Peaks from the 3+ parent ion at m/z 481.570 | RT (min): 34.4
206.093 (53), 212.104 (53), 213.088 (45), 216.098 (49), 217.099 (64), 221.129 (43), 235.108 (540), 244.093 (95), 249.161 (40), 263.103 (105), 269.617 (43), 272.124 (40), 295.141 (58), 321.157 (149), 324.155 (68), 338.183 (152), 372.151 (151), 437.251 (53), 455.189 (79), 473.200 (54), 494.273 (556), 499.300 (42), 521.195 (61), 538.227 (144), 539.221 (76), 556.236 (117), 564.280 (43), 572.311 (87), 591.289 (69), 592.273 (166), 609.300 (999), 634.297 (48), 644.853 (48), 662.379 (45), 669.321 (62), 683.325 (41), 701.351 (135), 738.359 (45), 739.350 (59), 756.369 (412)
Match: NEQTTLFN[+0.9840]GVYR, 99%
Modifications: deamidation on N8
Molecular formula: C63H95N17O22
Calculated monoisotopic mass: 1441.6838 Da
Share of listed intensity explained: 73%
Bond coverage: 8 of 11
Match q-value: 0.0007
Source protein: Antichymotrypsin-2 isoform X9 (SPN9, A0A3G1T1E7)
Protein positions: 383-394
Protein's organism: Galleria mellonella
Measured neutral mass: 1441.688 Da
Order not shown by the fragments: N1-E2, T5-L6, Y11-R12
Fragment assignments: [(338.183, "y2"), (437.251, "y3"), (494.273, "y4"), (609.300, "y5"), (756.369, "y6"), (244.093, "b2"), (372.151, "b3"), (473.200, "b4"), (321.157, "y2-NH3"), (592.273, "y5-NH3"), (455.189, "b4-H2O"), (556.236, "b5-H2O"), (669.321, "b6-H2O"), (216.098, "a2"), (235.108, "internal FN[+0.9840]-CO"), (263.103, "internal FN[+0.9840]"), (272.124, "internal N[+0.9840]GV")]

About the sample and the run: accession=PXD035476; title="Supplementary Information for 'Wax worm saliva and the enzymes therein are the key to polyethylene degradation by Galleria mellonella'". The sample was obtained from Galleria mellonella. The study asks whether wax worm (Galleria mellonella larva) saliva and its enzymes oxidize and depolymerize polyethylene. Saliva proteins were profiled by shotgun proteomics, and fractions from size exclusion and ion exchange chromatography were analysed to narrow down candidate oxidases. Experimental condition: material: saliva; time: larva; medium: beeswax. Proteins were subjected to digestion with trypsin. MS used: Q Exactive HF.